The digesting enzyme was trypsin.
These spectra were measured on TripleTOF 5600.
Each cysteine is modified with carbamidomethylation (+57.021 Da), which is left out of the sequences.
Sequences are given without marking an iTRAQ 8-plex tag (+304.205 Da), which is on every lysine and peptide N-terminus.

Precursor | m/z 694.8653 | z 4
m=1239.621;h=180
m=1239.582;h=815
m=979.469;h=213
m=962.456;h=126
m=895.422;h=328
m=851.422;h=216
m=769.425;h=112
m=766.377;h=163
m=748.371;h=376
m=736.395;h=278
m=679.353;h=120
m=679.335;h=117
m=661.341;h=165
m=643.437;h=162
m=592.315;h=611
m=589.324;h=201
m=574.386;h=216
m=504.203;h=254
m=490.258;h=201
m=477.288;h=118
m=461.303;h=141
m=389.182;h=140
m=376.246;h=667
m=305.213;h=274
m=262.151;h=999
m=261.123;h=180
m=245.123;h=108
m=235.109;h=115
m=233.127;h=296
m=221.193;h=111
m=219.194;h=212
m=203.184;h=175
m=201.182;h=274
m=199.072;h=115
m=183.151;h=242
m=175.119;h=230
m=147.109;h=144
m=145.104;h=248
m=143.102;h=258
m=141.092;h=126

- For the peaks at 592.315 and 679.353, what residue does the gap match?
  The interval measures 87.038 and matches serine (S), residue mass 87.032.

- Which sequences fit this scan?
  ATDSSEPLKPYQDFVIDSR
Probability: 99%

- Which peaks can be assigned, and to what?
  m/z 175.119: y1
m/z 262.151: y2
m/z 490.258: y4
m/z 589.324: y5
m/z 736.395: y6
m/z 851.422: y7
m/z 979.469: y8
m/z 1239.582: y10
m/z 376.246: b1
m/z 477.288: b2
m/z 592.315: b3
m/z 679.353: b4
m/z 766.377: b5
m/z 895.422: b6
m/z 769.425: b9++
m/z 245.123: y2-NH3
m/z 962.456: y8-NH3
m/z 661.341: b4-H2O
m/z 748.371: b5-H2O
m/z 233.127: internal PY-CO
m/z 261.123: internal PY
m/z 504.203: internal PYQD
m/z 643.437: internal PLK

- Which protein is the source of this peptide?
  CCA tRNA nucleotidyltransferase 1, mitochondrial (Trnt1, Q8K1J6), residues 336 to 354.

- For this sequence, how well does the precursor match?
  The calculated m/z is 694.8708, so the error is -7.9 ppm.

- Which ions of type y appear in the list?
  y1, y2, y4, y5, y6, y7, y8 and y10.

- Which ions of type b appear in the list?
  b1, b2, b3, b4, b5, b6 and b9.